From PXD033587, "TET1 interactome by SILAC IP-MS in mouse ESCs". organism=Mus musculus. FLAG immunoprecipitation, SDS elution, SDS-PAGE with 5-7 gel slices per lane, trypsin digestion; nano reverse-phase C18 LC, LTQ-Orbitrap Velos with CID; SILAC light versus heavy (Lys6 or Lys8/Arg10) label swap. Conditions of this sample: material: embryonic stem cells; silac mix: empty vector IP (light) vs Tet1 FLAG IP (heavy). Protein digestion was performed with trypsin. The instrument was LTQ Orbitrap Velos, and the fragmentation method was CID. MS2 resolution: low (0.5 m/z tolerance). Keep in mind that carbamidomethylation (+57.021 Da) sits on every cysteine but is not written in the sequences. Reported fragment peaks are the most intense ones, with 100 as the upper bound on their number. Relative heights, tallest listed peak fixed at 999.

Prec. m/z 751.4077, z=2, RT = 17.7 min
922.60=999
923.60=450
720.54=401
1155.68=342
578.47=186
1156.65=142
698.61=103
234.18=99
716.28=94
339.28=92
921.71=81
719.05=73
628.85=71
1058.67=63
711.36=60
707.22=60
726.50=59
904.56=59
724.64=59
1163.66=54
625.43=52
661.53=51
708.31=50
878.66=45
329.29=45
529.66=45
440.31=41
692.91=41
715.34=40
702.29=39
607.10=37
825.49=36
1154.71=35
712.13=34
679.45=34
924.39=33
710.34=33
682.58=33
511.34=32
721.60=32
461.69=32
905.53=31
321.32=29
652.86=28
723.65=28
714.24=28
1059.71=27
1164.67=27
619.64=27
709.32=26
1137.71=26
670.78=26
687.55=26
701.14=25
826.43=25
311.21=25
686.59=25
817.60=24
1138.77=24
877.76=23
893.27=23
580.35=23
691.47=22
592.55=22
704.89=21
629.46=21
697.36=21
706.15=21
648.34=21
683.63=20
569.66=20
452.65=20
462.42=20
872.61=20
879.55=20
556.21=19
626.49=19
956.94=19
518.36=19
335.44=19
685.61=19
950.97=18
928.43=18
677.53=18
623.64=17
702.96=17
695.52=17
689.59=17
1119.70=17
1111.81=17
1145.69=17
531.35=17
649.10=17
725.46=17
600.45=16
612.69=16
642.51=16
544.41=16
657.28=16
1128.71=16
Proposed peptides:
1. SGTTPK(+8.01)PVTNATPGR(+10.01) 99%
Modified residues: a heavy SILAC label on K6 and a heavy SILAC label on R15; Formula: C50[13C]12H106N14[15N]6O22; Theoretical neutral mass: 1500.8015 Da; Mass error: -0.4 ppm; Intensity explained: 50%; Backbone bonds with an ion: 10 of 14; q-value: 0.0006; Precursor neutral mass: 1500.801 Da
Annotated peaks: 339.28 -> y3 | 440.31 -> y4 | 511.34 -> y5 | 625.43 -> y6 | 726.50 -> y7 | 825.49 -> y8 | 922.60 -> y9 | 1058.67 -> y10 | 1155.68 -> y11 | 578.47 -> y11++ | 679.45 -> y13++ | 580.35 -> b6 | 1163.66 -> b12 | 321.32 -> y3-H2O | 904.56 -> y9-H2O | 1137.71 -> y11-H2O | 329.29 -> b4-H2O | 626.49 -> y6 isotope | 923.60 -> y9 isotope | 1059.71 -> y10 isotope | 1156.65 -> y11 isotope | 1164.67 -> b12 isotope